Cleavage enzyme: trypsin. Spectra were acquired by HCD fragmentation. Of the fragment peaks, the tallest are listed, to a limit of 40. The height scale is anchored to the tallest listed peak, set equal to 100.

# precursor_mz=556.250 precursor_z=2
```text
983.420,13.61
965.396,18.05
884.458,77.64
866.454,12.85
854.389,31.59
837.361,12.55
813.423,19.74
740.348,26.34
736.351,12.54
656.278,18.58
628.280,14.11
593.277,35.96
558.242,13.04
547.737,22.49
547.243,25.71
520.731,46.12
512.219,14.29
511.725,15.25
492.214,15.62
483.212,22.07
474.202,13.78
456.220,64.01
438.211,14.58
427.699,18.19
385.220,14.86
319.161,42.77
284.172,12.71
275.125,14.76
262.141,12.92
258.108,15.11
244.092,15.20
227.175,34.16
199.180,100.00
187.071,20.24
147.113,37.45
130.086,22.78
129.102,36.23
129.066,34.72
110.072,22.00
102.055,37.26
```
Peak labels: 147.113 (y1 +K); 262.141 (y2 +D); 319.161 (y3 +G); 456.220 (y4 +H); 593.277 (y5 +H); 740.348 (y6 +F); 854.389 (y7 +N); 427.699 (y7++); 520.731 (y9++ +GE); 129.066 (b2 +AG); 258.108 (b3 +E); 656.278 (b6 +NFH); 129.102 (y1-H2O); 130.086 (y1-NH3); 438.211 (y4-H2O); 837.361 (y7-NH3); 483.212 (y8-H2O++); 511.725 (y9-H2O++); 512.219 (y9-NH3++); 628.280 (a6); 547.243 (p-H2O++); 547.737 (p-NH3++); 187.071 (int(GE)); 244.092 (int(EN)); 275.125 (int(HH)); 102.055 (Imm-E); 110.072 (Imm-H)
First choice: AGENFHHGDK - 99%
Modifications: none
Molecular formula: C47H66N16O16
Cleavages seen: 9 of 9
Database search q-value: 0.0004
Source protein: Enolase 1 (ENO1, P00924)
Neutral mass: 1110.485 Da
Stretches of unproven order: none